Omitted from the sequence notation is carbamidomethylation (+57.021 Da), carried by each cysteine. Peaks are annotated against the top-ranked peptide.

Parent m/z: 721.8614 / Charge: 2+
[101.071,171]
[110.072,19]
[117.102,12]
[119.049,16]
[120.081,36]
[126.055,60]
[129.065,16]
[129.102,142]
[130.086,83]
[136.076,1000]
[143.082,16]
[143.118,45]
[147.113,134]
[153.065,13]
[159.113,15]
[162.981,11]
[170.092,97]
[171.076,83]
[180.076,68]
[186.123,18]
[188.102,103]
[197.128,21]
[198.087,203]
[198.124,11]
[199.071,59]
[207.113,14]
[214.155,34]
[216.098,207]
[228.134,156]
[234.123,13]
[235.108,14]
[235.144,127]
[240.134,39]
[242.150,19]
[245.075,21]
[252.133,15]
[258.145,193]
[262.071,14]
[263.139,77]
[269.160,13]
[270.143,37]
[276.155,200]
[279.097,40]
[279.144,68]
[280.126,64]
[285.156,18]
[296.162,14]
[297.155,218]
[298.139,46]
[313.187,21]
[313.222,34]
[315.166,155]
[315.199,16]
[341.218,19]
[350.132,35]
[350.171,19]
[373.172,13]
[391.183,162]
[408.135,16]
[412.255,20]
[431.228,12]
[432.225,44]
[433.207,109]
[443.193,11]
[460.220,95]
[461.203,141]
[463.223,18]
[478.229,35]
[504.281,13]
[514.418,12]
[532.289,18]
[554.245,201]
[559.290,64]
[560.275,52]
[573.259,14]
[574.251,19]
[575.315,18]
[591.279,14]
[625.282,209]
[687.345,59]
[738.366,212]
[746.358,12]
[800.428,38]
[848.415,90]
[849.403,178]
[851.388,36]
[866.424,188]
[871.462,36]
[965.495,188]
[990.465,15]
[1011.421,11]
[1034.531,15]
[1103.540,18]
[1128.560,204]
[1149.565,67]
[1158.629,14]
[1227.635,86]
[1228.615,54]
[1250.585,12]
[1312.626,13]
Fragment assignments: a1 (101.071) | y1-H2O (129.102) | y1-NH3 (130.086) | imm(Y) (136.076) | y1 (147.113) | a2 (188.102) | b2-H2O (198.087) | b2-NH3 (199.071) | int. AY-CO (207.113) | int. QL-CO (214.155) | b2 (216.098) | int. VQ (228.134) | int. AY (235.108) | int. VY-CO (235.144) | int. QL (242.150) | int. DE (245.075) | y2-H2O (258.145) | int. VY (263.139) | y2 (276.155) | int. YD (279.097) | b3-H2O (297.155) | b3-NH3 (298.139) | int. QLA (313.187) | b3 (315.166) | int. VQL (341.218) | int. AYD (350.132) | int. SVY (350.171) | y3-H2O (373.172) | y3 (391.183) | int. VQLA (412.255) | b4-H2O (460.220) | b4-NH3 (461.203) | b4 (478.229) | int. YVQL (504.281) | y4 (554.245) | b5-H2O (559.290) | b5-NH3 (560.275) | y5 (625.282) | b6-H2O (687.345) | y6 (738.366) | b7-H2O (800.428) | y7-H2O (848.415) | y7-NH3 (849.403) | y7 (866.424) | b8-H2O (871.462) | y8 (965.495) | b9-H2O (1034.531) | y9 (1128.560) | b10-H2O (1149.565) | y10 (1227.635)
Candidate: QSVYVQLAYDEK
Certainty: secure, 99%
Precursor mass error: -0.5 ppm; Intensity explained: 81%; Observed mass: 1441.708 Da

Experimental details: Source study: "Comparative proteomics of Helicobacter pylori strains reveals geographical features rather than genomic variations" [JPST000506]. Recorded for this sample: organism: Helicobacter pylori. Proteins were proteolysed with trypsin.